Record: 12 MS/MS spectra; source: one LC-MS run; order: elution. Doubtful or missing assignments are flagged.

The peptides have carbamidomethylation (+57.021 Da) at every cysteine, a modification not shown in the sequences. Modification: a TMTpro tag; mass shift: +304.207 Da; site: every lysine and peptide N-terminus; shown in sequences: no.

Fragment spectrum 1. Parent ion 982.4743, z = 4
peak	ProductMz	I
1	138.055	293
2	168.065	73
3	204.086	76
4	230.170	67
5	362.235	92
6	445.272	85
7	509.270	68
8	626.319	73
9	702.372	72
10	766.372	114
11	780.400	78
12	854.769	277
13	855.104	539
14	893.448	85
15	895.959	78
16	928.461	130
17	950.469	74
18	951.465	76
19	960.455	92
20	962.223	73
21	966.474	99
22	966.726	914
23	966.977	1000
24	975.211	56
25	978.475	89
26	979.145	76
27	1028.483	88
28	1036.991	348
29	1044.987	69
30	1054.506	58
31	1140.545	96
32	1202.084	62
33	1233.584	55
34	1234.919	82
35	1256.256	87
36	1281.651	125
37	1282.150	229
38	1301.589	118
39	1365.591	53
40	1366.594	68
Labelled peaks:
m/z 362.235: b1
m/z 445.272: b2-CH4SO
m/z 509.270: b2
m/z 702.372: b5-CH4SO
m/z 766.372: b5
m/z 780.400: y8
m/z 854.769: y24^3
m/z 855.104: y24^3 13C
m/z 950.469: y10
m/z 951.465: y10 13C
m/z 966.474: precursor-CH4SO^4
m/z 1028.483: y22-NH3^2
m/z 1036.991: y22^2
m/z 1054.506: y31^3
m/z 1281.651: y24^2
m/z 1282.150: y24^2 13C
m/z 1301.589: b12-CH4SO
m/z 1365.591: b12
m/z 1366.594: b12 13C
Candidate: GM[Oxidation]P[Oxidation]GSP[Oxidation]GGP[Oxidation]GSDGKP[Oxidation]GPPGSQGESGRP[Oxidation]GPP[Oxidation]GPSGPR, very low

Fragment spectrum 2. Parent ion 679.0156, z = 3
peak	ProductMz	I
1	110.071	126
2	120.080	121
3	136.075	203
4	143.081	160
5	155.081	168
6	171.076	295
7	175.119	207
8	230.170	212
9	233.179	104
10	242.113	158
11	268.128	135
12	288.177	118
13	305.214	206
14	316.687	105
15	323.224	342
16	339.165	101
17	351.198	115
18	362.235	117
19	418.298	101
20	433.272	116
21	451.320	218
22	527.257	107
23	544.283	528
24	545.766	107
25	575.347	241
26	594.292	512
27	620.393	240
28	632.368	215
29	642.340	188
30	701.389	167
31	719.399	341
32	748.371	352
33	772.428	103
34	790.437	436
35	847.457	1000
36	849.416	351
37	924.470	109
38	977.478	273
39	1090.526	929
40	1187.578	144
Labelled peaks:
m/z 110.071: Imm-H
m/z 175.119: y1
m/z 305.214: whole tag
m/z 362.235: b1
m/z 545.766: y10^2
m/z 632.368: b4
m/z 701.389: b5-H2O
m/z 719.399: b5
m/z 1090.526: y10
Candidate: GQAASSHEQARSSAGER via the M+2 peak, low

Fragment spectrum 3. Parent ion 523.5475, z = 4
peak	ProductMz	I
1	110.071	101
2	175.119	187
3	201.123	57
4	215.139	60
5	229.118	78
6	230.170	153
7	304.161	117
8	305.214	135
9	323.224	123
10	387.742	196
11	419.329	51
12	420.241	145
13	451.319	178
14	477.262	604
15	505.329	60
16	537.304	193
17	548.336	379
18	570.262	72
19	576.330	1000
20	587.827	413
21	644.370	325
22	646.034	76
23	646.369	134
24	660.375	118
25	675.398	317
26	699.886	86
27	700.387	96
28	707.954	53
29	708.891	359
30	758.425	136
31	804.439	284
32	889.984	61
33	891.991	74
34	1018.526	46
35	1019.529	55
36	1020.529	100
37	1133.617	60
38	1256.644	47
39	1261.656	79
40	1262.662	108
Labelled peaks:
m/z 110.071: Imm-H
m/z 175.119: y1
m/z 201.123: internal VE-CO
m/z 215.139: internal IT
m/z 229.118: internal VE
m/z 304.161: y2
m/z 305.214: whole tag
m/z 420.241: b1
m/z 477.262: b2
m/z 537.304: y6^2
m/z 548.336: a3
m/z 576.330: b3
m/z 587.827: y7^2
m/z 644.370: y8^2
m/z 675.398: b4
m/z 699.886: y9-H2O^2
m/z 700.387: y9-H2O^2 13C
m/z 708.891: y9^2
m/z 758.425: y10^2
m/z 804.439: b5
Candidate: DGVVEITGKHE[Methyl]ER, low

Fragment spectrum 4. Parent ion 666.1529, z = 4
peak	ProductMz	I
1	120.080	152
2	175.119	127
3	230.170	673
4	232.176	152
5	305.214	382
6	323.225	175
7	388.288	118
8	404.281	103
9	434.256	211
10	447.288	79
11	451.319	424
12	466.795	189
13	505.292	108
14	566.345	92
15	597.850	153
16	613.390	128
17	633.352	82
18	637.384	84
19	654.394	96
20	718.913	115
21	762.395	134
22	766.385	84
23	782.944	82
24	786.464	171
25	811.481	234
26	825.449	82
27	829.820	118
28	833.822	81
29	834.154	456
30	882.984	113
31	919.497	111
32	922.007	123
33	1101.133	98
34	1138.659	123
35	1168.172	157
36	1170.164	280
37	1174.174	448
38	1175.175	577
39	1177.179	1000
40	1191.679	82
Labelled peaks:
m/z 305.214: whole tag
m/z 434.256: b1
m/z 451.319: y1
m/z 505.292: b2
m/z 597.850: b5^2
m/z 613.390: y5^2
m/z 633.352: b3
m/z 654.394: b6^2
m/z 718.913: b7^2
m/z 762.395: b4
m/z 782.944: b8^2
Candidate: EAQEKLEQAE[Methyl]KK, fairly high

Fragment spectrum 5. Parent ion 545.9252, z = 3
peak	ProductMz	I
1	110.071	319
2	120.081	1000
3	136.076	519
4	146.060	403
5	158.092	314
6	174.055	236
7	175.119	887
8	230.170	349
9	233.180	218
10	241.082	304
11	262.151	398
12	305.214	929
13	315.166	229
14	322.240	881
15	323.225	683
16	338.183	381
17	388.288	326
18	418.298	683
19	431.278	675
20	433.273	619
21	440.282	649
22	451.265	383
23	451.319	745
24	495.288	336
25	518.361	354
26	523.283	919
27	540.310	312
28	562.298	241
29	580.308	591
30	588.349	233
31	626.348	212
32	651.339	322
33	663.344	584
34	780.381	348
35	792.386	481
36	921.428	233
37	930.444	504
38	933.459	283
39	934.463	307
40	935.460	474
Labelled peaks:
m/z 136.076: Imm-Y
m/z 158.092: y1-NH3
m/z 175.119: y1
m/z 305.214: whole tag
m/z 338.183: y2
m/z 451.265: y3
m/z 495.288: a1
m/z 523.283: b1
m/z 562.298: y4-H2O
m/z 580.308: y4
m/z 651.339: b2
m/z 663.344: y5-CH4SO
m/z 780.381: b3
m/z 792.386: y6-CH4SO
m/z 921.428: y7-CH4SO
Candidate: W[Dioxidation]QEEM[Oxidation]ELYR, fairly high

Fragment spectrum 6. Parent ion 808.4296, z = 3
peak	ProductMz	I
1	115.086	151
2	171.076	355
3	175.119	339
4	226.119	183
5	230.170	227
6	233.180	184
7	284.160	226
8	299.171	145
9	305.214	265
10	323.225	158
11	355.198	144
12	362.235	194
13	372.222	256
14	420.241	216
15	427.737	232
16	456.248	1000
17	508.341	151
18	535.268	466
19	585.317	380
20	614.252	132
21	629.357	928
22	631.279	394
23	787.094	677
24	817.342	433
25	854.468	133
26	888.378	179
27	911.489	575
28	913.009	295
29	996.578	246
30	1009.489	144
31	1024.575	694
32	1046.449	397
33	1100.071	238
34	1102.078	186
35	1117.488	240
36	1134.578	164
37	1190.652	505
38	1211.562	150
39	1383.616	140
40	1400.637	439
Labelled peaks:
m/z 175.119: y1
m/z 305.214: whole tag
m/z 420.241: b1
m/z 535.268: b2
m/z 585.317: b5^2
m/z 787.094: precursor-CH4SO^3
m/z 1190.652: y10-CH4SO
Candidate: DN[Deamidated]SKN[Deamidated]TLYLQM[Oxidation]NSLR, low

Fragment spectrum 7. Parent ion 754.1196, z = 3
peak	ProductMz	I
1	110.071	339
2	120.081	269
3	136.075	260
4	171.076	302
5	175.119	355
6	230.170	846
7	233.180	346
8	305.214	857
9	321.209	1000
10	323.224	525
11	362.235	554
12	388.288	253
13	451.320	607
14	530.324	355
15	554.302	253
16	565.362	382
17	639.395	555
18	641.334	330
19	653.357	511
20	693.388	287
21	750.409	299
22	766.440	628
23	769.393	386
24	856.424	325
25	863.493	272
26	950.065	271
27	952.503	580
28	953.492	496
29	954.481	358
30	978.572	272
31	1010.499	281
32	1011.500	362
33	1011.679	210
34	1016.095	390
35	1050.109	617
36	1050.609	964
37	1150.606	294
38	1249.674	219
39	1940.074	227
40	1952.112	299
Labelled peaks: -
Candidate: unknown

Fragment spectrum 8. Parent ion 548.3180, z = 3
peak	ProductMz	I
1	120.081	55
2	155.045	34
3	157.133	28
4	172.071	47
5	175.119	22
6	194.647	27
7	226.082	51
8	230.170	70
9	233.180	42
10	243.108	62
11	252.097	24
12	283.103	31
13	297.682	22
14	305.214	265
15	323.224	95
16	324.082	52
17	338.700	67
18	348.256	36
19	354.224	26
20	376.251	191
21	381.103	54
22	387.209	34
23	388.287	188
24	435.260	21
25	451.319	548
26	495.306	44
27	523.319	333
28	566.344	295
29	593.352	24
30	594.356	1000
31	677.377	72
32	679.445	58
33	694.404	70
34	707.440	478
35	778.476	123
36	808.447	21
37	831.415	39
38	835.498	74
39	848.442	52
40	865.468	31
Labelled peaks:
m/z 120.081: Imm-F
m/z 172.071: internal GN
m/z 243.108: internal NQ
m/z 305.214: whole tag
m/z 338.700: y3-H2O^2
m/z 348.256: a1
m/z 376.251: b1
m/z 451.319: y1
m/z 523.319: b2
m/z 566.344: y2
m/z 594.356: b3
m/z 677.377: y3-NH3
m/z 679.445: a4
m/z 694.404: y3
m/z 707.440: b4
m/z 778.476: b5
m/z 808.447: y4
m/z 835.498: b6
m/z 848.442: y5-NH3
m/z 865.468: y5
Candidate: AFALAGNQDK, high

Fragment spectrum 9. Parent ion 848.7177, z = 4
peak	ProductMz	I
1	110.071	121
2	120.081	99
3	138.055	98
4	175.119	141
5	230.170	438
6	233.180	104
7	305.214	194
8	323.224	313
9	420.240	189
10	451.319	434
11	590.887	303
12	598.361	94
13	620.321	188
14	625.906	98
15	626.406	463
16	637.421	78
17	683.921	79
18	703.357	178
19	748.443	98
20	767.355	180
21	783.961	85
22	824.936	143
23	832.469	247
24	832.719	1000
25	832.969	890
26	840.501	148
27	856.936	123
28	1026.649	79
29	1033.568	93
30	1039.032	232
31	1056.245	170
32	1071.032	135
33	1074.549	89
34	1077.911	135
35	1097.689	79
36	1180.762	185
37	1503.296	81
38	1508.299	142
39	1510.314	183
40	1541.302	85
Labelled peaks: -
Candidate: unknown

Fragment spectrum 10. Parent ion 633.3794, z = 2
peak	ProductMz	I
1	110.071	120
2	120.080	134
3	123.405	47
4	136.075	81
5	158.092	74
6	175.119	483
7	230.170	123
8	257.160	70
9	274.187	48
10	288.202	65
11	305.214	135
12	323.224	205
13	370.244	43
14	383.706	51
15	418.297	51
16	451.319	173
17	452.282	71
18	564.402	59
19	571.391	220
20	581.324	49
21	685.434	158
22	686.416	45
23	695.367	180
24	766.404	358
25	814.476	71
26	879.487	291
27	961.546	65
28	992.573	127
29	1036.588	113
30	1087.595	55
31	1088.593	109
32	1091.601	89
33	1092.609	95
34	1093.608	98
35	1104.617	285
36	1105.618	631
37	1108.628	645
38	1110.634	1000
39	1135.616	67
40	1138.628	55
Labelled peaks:
m/z 120.080: Imm-F
m/z 158.092: y1-NH3
m/z 175.119: y1
m/z 257.160: y2-NH3
m/z 274.187: y2
m/z 305.214: whole tag
m/z 370.244: y3-NH3
m/z 452.282: b1
m/z 571.391: y5
m/z 581.324: b2
m/z 685.434: y6
m/z 695.367: b3
m/z 766.404: b4
m/z 814.476: y7
m/z 879.487: b5
m/z 992.573: b6
Candidate: FQ[Deamidated]NALLVR, low; FQ[Deamidated]NALIVR, low
Mass alone cannot separate the I and L versions.

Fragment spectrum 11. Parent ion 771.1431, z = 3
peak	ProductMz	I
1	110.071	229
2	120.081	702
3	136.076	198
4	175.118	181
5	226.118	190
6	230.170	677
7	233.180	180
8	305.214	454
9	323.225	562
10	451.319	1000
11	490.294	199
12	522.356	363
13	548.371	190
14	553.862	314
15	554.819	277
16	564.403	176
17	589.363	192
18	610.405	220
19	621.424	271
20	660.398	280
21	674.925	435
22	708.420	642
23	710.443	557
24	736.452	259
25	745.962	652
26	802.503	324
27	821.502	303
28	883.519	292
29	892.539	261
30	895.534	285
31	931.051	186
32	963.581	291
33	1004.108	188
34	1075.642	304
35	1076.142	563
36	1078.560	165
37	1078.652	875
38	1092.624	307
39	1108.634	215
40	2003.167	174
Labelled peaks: -
Candidate: not identified

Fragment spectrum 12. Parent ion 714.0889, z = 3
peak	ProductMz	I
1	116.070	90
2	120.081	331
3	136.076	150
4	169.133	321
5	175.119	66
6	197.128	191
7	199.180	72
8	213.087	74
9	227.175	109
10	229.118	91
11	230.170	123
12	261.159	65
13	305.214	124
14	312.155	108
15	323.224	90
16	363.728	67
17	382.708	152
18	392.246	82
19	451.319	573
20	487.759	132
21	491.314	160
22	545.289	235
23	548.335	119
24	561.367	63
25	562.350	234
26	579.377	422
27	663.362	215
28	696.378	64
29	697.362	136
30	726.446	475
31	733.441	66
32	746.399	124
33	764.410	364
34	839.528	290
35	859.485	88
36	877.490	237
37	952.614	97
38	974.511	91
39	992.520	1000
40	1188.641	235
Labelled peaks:
m/z 120.081: Imm-F
m/z 169.133: internal PV-CO
m/z 197.128: internal PV
m/z 199.180: internal IL-CO
m/z 213.087: internal DP
m/z 227.175: internal IL
m/z 229.118: internal ID
m/z 261.159: internal LF
m/z 305.214: whole tag
m/z 312.155: internal DPV
m/z 363.728: y3^2
m/z 392.246: b1
m/z 451.319: y1
m/z 491.314: b2
m/z 548.335: b3
m/z 561.367: y2-H2O
m/z 562.350: y2-NH3
m/z 579.377: y2
m/z 663.362: b4
m/z 726.446: y3
m/z 746.399: b5-H2O
m/z 764.410: b5
m/z 839.528: y4
m/z 859.485: b6-H2O
m/z 877.490: b6
m/z 952.614: y5
m/z 974.511: b7-H2O
m/z 992.520: b7
m/z 1188.641: b9
Candidate: SVGN[Deamidated]TIDPVILFQK, high

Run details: Taxonomy: Homo sapiens. Enzyme used for proteolysis: trypsin. Fragmentation was carried out by HCD, with Orbitrap Exploris 480 as the instrument.